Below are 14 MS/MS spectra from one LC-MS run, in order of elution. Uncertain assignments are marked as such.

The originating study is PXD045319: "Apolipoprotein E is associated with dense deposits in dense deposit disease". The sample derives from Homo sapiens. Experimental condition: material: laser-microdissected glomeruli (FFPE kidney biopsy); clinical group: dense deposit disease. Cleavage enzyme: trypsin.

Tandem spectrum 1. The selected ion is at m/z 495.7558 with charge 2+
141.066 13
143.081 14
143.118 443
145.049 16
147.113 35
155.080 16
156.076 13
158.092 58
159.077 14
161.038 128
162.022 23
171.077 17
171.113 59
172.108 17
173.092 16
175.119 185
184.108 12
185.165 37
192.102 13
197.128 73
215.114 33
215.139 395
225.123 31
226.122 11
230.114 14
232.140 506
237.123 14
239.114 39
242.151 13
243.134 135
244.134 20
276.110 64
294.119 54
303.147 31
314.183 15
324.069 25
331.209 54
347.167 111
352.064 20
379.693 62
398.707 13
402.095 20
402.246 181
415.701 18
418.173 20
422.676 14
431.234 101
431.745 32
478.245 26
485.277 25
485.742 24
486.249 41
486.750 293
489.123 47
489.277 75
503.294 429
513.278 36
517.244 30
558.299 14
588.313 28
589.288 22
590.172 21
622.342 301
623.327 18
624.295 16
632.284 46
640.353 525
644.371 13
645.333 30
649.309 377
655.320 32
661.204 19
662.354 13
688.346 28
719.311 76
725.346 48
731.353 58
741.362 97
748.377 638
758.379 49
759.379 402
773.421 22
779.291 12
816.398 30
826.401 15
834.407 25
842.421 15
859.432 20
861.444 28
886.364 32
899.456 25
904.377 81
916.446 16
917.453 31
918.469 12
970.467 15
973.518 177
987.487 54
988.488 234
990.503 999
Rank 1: EIVC[+57.0215]K[+14.0157]DGR
Reliability: 90%
Ion assignments: 175.119 [y1 +R], 232.140 [y2 +G], 347.167 [y3 +D], 489.277 [y4 +K[+14.0157]], 649.309 [y5 +C[+57.0215]], 748.377 [y6 +V], 431.234 [y7²⁺ +I], 243.134 [b2 +EI], 816.398 [b7], 158.092 [y1-NH3], 215.114 [y2-NH3], 632.284 [y5-NH3], 731.353 [y6-NH3], 225.123 [b2-H2O], 741.362 [b6-H2O], 215.139 [a2], 486.750 [precursor-H2O²⁺], 990.503 [precursor], 418.173 [int(C[+57.0215]K[+14.0157]D)], 517.244 [int(VC[+57.0215]K[+14.0157]D)]

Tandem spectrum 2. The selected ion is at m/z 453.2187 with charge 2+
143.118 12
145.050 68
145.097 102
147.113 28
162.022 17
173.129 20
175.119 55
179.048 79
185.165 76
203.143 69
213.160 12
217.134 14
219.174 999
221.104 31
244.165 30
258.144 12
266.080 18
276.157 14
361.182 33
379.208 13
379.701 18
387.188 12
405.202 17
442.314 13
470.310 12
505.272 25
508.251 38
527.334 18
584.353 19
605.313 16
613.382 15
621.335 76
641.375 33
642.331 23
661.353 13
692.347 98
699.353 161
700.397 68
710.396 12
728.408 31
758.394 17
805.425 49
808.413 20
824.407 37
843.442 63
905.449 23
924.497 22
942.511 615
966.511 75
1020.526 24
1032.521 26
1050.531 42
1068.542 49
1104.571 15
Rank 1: M[+15.9949]HLEFGR
Reliability: 85%
Ion assignments: 175.119 [y1 +R], 379.208 [y3 +FG], 508.251 [y4 +E], 621.335 [y5 +L], 758.394 [y6 +H], 379.701 [y6²⁺], 221.104 [b2-CH4SO]

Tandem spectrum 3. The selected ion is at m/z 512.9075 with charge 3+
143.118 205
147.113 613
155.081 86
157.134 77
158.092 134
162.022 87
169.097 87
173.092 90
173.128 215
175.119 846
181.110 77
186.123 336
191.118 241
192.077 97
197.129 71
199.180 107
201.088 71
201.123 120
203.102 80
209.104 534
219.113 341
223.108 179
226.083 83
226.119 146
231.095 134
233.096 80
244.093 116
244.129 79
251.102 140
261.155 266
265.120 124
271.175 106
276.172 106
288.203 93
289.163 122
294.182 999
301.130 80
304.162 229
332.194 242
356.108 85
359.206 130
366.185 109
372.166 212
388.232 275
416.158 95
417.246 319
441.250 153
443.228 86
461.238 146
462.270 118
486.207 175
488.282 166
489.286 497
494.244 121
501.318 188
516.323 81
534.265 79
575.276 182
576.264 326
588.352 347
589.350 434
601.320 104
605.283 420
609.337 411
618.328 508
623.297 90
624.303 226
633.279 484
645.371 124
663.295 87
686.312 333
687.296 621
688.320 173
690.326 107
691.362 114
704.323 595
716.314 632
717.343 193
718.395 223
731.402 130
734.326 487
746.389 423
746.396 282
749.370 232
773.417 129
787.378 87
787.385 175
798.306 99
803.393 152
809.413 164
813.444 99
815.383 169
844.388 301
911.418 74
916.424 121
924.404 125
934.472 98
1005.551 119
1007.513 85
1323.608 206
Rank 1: AHYGGFTVQN[+0.9840]EANK
Reliability: 90%
Alternative assignments: AHYGGFTVQ[+0.9840]NEANK (10%)
Ion assignments, assuming the first: 147.113 [y1 +K], 261.155 [y2 +N], 332.194 [y3 +A], 461.238 [y4 +E], 576.264 [y5 +N[+0.9840]], 704.323 [y6 +Q], 803.393 [y7 +V], 209.104 [b2 +AH], 372.166 [b3 +Y], 486.207 [b5 +GG], 633.279 [b6 +F], 734.326 [b7 +T], 244.129 [y2-NH3], 443.228 [y4-H2O], 686.312 [y6-H2O], 687.296 [y6-NH3], 716.314 [b7-H2O], 815.383 [b8-H2O], 181.110 [a2], 605.283 [a6]

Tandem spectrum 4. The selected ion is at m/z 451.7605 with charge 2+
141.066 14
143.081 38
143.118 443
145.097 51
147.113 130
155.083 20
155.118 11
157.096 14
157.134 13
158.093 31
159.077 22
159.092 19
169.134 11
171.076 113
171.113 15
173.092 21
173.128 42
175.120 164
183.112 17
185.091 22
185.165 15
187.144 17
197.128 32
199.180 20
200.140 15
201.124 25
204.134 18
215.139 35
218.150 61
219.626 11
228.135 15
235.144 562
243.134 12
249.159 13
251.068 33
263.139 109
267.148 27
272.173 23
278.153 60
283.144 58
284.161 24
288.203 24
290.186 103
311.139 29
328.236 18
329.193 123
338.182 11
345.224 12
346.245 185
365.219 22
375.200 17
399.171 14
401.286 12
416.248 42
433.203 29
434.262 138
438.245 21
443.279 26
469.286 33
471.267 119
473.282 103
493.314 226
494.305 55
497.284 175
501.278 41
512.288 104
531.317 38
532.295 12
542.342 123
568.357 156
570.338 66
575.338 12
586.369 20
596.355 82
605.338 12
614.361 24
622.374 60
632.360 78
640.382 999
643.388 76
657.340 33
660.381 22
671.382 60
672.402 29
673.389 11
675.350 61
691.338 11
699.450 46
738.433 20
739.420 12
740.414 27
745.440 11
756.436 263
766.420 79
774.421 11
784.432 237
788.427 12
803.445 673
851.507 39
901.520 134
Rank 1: VYFFKGK[+14.0157]
Reliability: 65%
Alternative assignments: VYFFK[+14.0157]GK (5%)
Ion assignments, assuming the first: 218.150 [y2 +GK[+14.0157]], 346.245 [y3 +K], 493.314 [y4 +F], 640.382 [y5 +F], 803.445 [y6 +Y], 263.139 [b2 +VY], 143.118 [y1-H2O], 200.140 [y2-H2O], 201.124 [y2-NH3], 328.236 [y3-H2O], 235.144 [a2]

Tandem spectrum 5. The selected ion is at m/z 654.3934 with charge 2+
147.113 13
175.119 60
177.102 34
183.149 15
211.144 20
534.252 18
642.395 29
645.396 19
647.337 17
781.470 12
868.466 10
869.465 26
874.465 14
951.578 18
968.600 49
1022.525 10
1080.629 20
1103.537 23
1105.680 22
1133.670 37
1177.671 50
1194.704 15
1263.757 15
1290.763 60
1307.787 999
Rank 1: LPEGIRPGTVLR
Reliability: 90%
Ion assignments: 175.119 [y1 +R], 642.395 [y6], 968.600 [y9 +GIR], 1194.704 [y11 +PE], 211.144 [b2 +LP], 1133.670 [b11], 781.470 [y7-NH3], 951.578 [y9-NH3], 1177.671 [y11-NH3], 183.149 [a2], 1105.680 [a11], 1307.787 [precursor]

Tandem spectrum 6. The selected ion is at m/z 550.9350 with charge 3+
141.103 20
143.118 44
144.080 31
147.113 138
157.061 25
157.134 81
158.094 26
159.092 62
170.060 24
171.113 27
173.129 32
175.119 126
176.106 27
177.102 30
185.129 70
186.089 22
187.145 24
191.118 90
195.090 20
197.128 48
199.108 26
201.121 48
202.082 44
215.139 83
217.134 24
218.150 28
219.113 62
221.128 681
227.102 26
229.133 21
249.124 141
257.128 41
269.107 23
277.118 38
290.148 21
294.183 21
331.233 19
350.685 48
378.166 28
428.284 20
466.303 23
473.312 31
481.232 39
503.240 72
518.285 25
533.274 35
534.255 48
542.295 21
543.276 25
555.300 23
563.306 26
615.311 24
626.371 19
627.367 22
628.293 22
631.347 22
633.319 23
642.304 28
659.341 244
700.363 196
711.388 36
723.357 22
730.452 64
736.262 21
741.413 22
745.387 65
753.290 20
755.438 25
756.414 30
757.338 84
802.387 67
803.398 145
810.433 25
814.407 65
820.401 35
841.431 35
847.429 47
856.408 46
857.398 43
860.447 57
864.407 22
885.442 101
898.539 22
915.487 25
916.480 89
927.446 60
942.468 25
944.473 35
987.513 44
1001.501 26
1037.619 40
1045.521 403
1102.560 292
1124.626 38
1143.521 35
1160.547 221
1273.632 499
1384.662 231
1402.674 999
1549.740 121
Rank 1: TFQ[+0.9840]LDTAVDRPC[+57.0215]AR
Reliability: 99%
Ion assignments: 175.119 [y1 +R], 503.240 [y4 +PC[+57.0215]A], 659.341 [y5 +R], 944.473 [y8 +AVD], 1045.521 [y9 +T], 1160.547 [y10 +D], 1273.632 [y11 +L], 1402.674 [y12 +Q[+0.9840]], 1549.740 [y13 +F], 249.124 [b2 +TF], 378.166 [b3 +Q[+0.9840]], 158.094 [y1-NH3], 757.338 [y6-NH3], 856.408 [y7-NH3], 927.446 [y8-NH3], 1143.521 [y10-NH3], 1384.662 [y12-H2O], 221.128 [a2], 143.118 [int(AV-CO)], 171.113 [int(AV)], 277.118 [int(FQ[+0.9840])]

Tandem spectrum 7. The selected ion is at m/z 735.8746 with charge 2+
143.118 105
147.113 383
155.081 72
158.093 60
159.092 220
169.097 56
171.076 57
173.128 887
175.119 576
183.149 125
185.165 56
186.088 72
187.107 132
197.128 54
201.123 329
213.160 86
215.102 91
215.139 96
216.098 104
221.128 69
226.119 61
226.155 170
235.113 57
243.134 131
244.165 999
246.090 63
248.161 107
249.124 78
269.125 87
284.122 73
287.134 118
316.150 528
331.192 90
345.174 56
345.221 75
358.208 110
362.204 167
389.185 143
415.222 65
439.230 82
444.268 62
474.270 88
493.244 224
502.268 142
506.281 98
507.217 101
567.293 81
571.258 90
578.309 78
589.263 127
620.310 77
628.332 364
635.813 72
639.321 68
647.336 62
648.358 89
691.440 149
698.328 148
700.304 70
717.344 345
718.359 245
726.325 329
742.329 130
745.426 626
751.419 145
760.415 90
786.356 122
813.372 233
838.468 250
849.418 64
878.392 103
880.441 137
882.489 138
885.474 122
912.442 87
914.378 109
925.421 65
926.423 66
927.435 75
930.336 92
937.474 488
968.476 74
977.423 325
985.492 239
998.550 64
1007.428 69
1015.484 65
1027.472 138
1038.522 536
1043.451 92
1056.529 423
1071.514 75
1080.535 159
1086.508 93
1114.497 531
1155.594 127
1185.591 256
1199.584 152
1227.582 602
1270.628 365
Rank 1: SIDVACHPGYALPK
Reliability: 99%
Ion assignments: 147.113 [y1 +K], 244.165 [y2 +P], 745.426 [y7], 882.489 [y8 +H], 985.492 [y9 +C], 493.244 [y9²⁺], 1056.529 [y10 +A], 1155.594 [y11 +V], 578.309 [y11²⁺], 1270.628 [y12 +D], 635.813 [y12²⁺], 201.123 [b2 +SI], 316.150 [b3 +D], 415.222 [b4 +V], 589.263 [b6 +AC], 726.325 [b7 +H], 1043.451 [b10 +PGY], 1114.497 [b11 +A], 1227.582 [b12 +L], 226.155 [y2-H2O], 968.476 [y9-NH3], 571.258 [b6-H2O], 173.128 [a2], 698.328 [a7], 1086.508 [a11], 1199.584 [a12], 155.081 [int(PG)], 187.107 [int(DV-CO)], 215.102 [int(DV)], 389.185 [int(PGYA)], 502.268 [int(PGYAL)]

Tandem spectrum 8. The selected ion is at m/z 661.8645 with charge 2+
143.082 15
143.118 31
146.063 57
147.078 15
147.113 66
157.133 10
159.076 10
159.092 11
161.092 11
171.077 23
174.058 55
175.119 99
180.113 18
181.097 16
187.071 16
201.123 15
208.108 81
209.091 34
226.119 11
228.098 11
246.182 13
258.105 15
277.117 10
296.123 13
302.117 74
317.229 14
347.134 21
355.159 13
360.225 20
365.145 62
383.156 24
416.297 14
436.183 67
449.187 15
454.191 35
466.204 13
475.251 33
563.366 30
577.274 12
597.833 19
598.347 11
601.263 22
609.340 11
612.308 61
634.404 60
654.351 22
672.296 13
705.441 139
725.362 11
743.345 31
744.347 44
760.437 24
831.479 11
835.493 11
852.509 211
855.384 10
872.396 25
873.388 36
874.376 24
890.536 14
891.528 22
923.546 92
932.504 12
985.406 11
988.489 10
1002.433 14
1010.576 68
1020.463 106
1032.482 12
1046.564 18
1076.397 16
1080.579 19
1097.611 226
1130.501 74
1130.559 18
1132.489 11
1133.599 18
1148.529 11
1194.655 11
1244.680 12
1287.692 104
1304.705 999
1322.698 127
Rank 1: QPSSAFAAFVK[+14.0157]R
Reliability: 90%
Ion assignments: 175.119 [y1 +R], 317.229 [y2 +K[+14.0157]], 416.297 [y3 +V], 563.366 [y4 +F], 634.404 [y5 +A], 705.441 [y6 +A], 852.509 [y7 +F], 923.546 [y8 +A], 1010.576 [y9 +S], 1097.611 [y10 +S], 1194.655 [y11 +P], 597.833 [y11²⁺], 226.119 [b2 +QP], 1080.579 [y10-NH3], 208.108 [b2-H2O], 209.091 [b2-NH3], 296.123 [b3-NH3], 383.156 [b4-NH3], 454.191 [b5-NH3], 601.263 [b6-NH3], 672.296 [b7-NH3], 988.489 [b10-H2O]

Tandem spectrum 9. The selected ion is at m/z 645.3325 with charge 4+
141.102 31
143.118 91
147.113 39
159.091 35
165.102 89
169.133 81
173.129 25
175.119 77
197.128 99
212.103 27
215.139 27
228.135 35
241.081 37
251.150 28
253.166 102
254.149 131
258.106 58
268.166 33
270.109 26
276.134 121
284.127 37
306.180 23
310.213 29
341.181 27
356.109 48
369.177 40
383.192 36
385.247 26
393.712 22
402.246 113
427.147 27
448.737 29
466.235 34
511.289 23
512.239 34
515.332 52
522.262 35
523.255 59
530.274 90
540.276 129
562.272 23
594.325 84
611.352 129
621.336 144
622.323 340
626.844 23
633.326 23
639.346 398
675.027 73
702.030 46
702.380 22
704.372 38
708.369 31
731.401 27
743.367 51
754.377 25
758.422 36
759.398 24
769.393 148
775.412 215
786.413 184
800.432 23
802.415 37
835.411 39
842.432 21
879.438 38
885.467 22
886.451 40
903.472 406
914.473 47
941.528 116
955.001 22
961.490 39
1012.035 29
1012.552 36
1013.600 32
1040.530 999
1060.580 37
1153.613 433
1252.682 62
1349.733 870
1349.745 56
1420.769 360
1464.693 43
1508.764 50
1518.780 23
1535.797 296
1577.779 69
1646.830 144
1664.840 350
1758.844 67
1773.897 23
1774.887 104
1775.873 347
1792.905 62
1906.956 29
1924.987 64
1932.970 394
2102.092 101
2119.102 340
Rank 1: QK[+14.0157]PDGVFQEDAPVIHQEMIGGLR
Reliability: 85%
Ion assignments: 175.119 [y1 +R], 402.246 [y4 +GGL], 515.332 [y5 +I], 775.412 [y7 +EM], 903.472 [y8 +Q], 1040.530 [y9 +H], 1153.613 [y10 +I], 1252.682 [y11 +V], 626.844 [y11²⁺], 1349.733 [y12 +P], 1420.769 [y13 +A], 1535.797 [y14 +D], 1664.840 [y15 +E], 1792.905 [y16 +Q], 540.276 [b5], 639.346 [b6 +V], 786.413 [b7 +F], 393.712 [b7²⁺], 914.473 [b8 +Q], 522.262 [b9²⁺ +E], 885.467 [y8-H2O], 886.451 [y8-NH3], 702.380 [y13-NH3²⁺], 1518.780 [y14-NH3], 759.398 [y14-H2O²⁺], 1646.830 [y15-H2O], 1774.887 [y16-H2O], 1775.873 [y16-NH3], 961.490 [y17-H2O²⁺], 253.166 [b2-H2O], 254.149 [b2-NH3], 466.235 [b4-NH3], 523.255 [b5-NH3], 621.336 [b6-H2O], 622.323 [b6-NH3], 769.393 [b7-NH3], 448.737 [b8-H2O²⁺], 611.352 [a6], 758.422 [a7], 169.133 [int(PV-CO)], 197.128 [int(PV)], 228.135 [int(IGG)], 251.150 [int(IH)], 258.106 [int(QE)], 268.166 [int(APV)], 270.109 [int(PDG)], 276.134 [int(FQ)], 284.127 [int(DAP)], 310.213 [int(PVI)], 369.177 [int(PDGV)], 383.192 [int(DAPV)], 704.372 [int(PVIHQE)]

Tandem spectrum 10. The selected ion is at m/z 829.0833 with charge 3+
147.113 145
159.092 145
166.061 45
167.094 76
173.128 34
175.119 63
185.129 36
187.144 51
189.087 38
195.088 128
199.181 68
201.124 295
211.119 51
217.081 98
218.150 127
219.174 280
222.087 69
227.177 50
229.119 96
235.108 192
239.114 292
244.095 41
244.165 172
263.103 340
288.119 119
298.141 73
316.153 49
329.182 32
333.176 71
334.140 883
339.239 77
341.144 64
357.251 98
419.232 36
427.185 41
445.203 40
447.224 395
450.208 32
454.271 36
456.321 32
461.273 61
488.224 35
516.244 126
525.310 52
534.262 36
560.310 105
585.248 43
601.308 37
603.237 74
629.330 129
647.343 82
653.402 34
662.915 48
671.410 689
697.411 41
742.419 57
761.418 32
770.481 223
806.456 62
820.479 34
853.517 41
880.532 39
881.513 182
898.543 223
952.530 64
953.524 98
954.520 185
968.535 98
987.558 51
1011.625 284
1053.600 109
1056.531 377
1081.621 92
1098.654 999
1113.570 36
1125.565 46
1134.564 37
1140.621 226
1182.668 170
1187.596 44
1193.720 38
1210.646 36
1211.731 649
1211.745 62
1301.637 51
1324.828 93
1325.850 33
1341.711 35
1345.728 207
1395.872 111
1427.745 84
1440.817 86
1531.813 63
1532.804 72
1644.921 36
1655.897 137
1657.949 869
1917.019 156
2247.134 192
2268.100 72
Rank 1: THPDQ[+0.9840]FNLWYTLDRPPIGWK
Reliability: 45%
Alternative assignments: THPDQFN[+0.9840]LWYTLDRPPIGWK (40%)
Ion assignments, assuming the first: 147.113 [y1 +K], 697.411 [y6], 853.517 [y7 +R], 968.535 [y8 +D], 1081.621 [y9 +L], 1182.668 [y10 +T], 1345.728 [y11 +Y], 1531.813 [y12 +W], 1644.921 [y13 +L], 2247.134 [y18], 239.114 [b2 +TH], 211.119 [a2], 159.092 [Imm-W], 1532.804 [y12 13C]

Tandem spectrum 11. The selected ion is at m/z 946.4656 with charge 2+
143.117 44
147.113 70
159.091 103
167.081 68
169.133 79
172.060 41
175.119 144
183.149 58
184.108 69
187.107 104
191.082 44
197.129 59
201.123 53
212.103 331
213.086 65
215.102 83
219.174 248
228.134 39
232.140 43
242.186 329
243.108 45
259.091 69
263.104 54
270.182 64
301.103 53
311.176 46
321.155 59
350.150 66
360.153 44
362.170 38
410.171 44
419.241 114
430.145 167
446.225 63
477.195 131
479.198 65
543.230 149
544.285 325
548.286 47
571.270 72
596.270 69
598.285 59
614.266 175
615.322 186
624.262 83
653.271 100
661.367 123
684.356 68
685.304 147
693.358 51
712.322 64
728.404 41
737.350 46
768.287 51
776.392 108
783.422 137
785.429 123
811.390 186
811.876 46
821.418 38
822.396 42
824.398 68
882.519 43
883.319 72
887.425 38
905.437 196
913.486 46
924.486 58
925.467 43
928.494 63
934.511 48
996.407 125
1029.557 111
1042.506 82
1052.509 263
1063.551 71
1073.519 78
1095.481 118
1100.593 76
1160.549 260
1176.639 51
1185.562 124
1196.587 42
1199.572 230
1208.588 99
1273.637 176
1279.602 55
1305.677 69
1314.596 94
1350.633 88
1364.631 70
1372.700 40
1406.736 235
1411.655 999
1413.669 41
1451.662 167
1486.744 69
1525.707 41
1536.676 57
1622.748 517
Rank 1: K[+27.9949]IPNPDFFEDLEPFR
Reliability: 85%
Ion assignments: 175.119 [y1 +R], 419.241 [y3 +PF], 548.286 [y4 +E], 661.367 [y5 +L], 776.392 [y6 +D], 905.437 [y7 +E], 1052.509 [y8 +F], 1199.572 [y9 +F], 1314.596 [y10 +D], 1411.655 [y11 +P], 1525.707 [y12 +N], 1622.748 [y13 +P], 811.876 [y13²⁺], 270.182 [b2 +K[+27.9949]I], 693.358 [b6], 737.350 [b12²⁺], 887.425 [y7-H2O], 242.186 [a2], 360.153 [int(PDF)], 410.171 [int(DFF)]

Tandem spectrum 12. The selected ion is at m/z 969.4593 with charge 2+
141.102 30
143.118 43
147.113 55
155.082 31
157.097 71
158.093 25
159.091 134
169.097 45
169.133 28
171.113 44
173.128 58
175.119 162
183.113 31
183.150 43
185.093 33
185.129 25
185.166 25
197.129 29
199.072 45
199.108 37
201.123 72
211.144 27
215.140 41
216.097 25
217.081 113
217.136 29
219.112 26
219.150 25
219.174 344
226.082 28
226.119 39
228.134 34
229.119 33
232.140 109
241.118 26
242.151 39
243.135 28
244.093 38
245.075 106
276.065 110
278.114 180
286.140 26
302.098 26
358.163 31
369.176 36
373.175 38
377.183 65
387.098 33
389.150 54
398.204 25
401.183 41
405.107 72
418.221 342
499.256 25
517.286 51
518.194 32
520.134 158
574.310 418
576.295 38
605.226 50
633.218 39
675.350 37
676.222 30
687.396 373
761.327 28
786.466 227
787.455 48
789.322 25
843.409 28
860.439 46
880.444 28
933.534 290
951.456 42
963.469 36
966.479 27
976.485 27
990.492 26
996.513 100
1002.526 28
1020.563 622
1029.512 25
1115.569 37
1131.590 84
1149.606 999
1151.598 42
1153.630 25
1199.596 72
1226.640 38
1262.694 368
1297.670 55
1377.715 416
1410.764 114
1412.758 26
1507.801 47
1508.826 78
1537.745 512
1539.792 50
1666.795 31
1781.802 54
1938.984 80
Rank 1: GVN[+0.9840]EC[+57.0215]DIESFVLGVWGR
Reliability: 99%
Ion assignments: 175.119 [y1 +R], 232.140 [y2 +G], 418.221 [y3 +W], 517.286 [y4 +V], 574.310 [y5 +G], 687.396 [y6 +L], 786.466 [y7 +V], 933.534 [y8 +F], 1020.563 [y9 +S], 1149.606 [y10 +E], 1262.694 [y11 +I], 1377.715 [y12 +D], 1537.745 [y13 +C[+57.0215]], 1666.795 [y14 +E], 1781.802 [y15 +N[+0.9840]], 157.097 [b2 +GV], 676.222 [b6], 158.093 [y1-NH3], 1131.590 [y10-H2O], 143.118 [int(LG-CO)], 171.113 [int(LG)], 199.072 [int(ES-H2O)], 201.123 [int(DI-CO)], 215.140 [int(IE-CO)], 217.081 [int(ES)], 229.119 [int(DI)], 243.135 [int(IE)], 245.075 [int(N[+0.9840]E)], 276.065 [int(C[+57.0215]D)], 358.163 [int(DIE)], 387.098 [int(N[+0.9840]EC[+57.0215]-H2O)], 389.150 [int(C[+57.0215]DI)], 405.107 [int(N[+0.9840]EC[+57.0215])], 518.194 [int(EC[+57.0215]DI)], 520.134 [int(N[+0.9840]EC[+57.0215]D)], 159.091 [Imm-W]

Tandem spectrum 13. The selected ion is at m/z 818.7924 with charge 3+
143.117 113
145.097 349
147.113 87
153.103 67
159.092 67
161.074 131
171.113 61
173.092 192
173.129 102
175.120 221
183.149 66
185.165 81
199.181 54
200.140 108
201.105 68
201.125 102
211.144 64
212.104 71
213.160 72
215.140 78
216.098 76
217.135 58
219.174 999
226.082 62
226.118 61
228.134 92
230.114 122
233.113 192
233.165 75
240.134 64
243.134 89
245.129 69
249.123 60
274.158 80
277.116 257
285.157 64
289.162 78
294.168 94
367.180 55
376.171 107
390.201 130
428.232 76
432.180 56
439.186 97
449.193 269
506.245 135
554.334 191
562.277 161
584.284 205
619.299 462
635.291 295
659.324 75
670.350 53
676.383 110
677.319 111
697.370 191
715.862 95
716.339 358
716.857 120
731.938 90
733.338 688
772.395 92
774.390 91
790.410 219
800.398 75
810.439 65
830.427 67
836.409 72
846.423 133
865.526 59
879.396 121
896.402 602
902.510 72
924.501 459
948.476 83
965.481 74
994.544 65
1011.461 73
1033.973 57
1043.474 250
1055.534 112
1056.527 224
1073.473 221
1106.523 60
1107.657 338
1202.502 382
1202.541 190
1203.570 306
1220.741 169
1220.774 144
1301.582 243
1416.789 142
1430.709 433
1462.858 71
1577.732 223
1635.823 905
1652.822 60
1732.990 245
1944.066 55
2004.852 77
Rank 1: IGLVRPGTALELLEAQAATGFIVD
Reliability: 85%
Ion assignments: 233.113 [y2 +VD], 171.113 [b2 +IG], 865.526 [b9], 1107.657 [b11 +LE], 554.334 [b11²⁺], 1220.741 [b12 +L], 1462.858 [b14 +LE], 731.938 [b14²⁺], 1732.990 [b17 +AQA], 902.510 [b18²⁺ +A], 153.103 [b2-H2O], 1944.066 [b20-H2O], 143.117 [a2]

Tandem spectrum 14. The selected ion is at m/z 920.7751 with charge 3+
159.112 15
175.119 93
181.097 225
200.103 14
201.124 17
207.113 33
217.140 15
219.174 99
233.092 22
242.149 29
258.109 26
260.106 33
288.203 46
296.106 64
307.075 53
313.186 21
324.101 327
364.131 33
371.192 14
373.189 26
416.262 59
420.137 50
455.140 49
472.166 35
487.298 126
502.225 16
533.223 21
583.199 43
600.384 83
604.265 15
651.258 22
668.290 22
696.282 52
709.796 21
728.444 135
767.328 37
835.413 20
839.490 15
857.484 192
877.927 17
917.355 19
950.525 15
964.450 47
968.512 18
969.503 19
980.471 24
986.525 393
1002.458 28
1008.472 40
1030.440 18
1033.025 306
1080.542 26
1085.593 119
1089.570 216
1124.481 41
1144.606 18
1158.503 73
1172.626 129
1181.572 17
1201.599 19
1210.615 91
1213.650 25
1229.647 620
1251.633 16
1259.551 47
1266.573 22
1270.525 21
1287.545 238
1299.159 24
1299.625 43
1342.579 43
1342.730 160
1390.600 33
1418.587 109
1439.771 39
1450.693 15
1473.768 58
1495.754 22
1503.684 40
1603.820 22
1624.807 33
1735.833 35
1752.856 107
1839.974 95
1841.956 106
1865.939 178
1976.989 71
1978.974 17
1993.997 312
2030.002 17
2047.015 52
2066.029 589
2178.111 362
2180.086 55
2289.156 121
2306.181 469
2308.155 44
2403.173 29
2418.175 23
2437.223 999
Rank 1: YC[+57.0215]MQLAQIQEMIGSVEEQLAQLR, carrying a sodium ion in place of a proton (+21.982 Da) at an undetermined site
Reliability: 90%
Ion assignments: 175.119 [y1 +R], 288.203 [y2 +L], 416.262 [y3 +Q], 487.298 [y4 +A], 600.384 [y5 +L], 728.444 [y6 +Q], 857.484 [y7 +E], 986.525 [y8 +E], 1085.593 [y9 +V], 1172.626 [y10 +S], 1229.647 [y11 +G], 1342.730 [y12 +I], 1473.768 [y13 +M], 1624.807 [y14 +E[+21.9819]], 1752.856 [y15 +Q], 1865.939 [y16 +I], 1993.997 [y17 +Q], 1033.025 [y18²⁺ +A], 2178.111 [y19 +L], 1089.570 [y19²⁺], 2306.181 [y20 +Q], 2437.223 [y21 +M], 324.101 [b2 +YC[+57.0215]], 455.140 [b3 +M], 583.199 [b4 +Q], 696.282 [b5 +L], 767.328 [b6 +A], 1008.472 [b8 +QI], 1287.545 [b10 +QE[+21.9819]], 1418.587 [b11 +M], 968.512 [y8-H2O], 969.503 [y8-NH3], 1735.833 [y15-NH3], 1976.989 [y17-NH3], 2047.015 [y18-H2O], 2289.156 [y20-NH3], 1270.525 [b10-NH3], 296.106 [a2], 668.290 [a5], 980.471 [a8], 1259.551 [a10], 1390.600 [a11], 200.103 [int(AQ)], 242.149 [int(QL)], 258.109 [int(EQ)], 260.106 [int(MQ)], 313.186 [int(QLA)], 371.192 [int(EQL)], 373.189 [int(MQL)], 420.137 [int(C[+57.0215]MQ)], 533.223 [int(C[+57.0215]MQL)]